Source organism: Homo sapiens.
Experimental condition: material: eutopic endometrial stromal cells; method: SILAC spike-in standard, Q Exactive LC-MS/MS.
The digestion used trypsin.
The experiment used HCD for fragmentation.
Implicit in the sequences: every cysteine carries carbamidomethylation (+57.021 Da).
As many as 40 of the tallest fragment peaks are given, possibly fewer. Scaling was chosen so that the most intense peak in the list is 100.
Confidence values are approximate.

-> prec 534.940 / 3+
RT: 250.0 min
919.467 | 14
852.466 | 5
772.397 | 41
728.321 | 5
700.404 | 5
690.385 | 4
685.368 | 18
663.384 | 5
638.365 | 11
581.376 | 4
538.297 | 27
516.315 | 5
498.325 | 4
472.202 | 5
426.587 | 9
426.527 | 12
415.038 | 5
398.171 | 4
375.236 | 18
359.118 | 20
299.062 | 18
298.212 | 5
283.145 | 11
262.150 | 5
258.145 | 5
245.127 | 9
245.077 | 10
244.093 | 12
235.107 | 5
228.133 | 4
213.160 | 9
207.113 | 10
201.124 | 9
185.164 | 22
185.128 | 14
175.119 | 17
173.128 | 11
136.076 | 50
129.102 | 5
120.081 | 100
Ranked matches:
1) LVDQN(+0.98)IFSFYLSR 60%
2) LVDQ(+0.98)NIFSFYLSR 35%
The doubt is over which residue is modified.
From protein: Cathepsin D (CTSD, P07339); Location: 223-235; Neutral mass: 1601.798 Da
Peaks accounted for, assuming the first: [(120.081, "imm F"), (136.076, "imm Y"), (173.128, "int(LS-CO)"), (175.119, "y1"), (185.164, "a2"), (201.124, "int(LS)"), (207.113, "int(FS-CO)"), (213.160, "b2"), (235.107, "int(FS)"), (244.093, "int(DQ)"), (245.127, "y2-NH3"), (262.150, "y2"), (359.118, "int(DQN(+0.98))"), (375.236, "y3"), (398.171, "int(SFY)"), (472.202, "int(DQN(+0.98)I)"), (538.297, "y4"), (685.368, "y5"), (772.397, "y6"), (919.467, "y7")]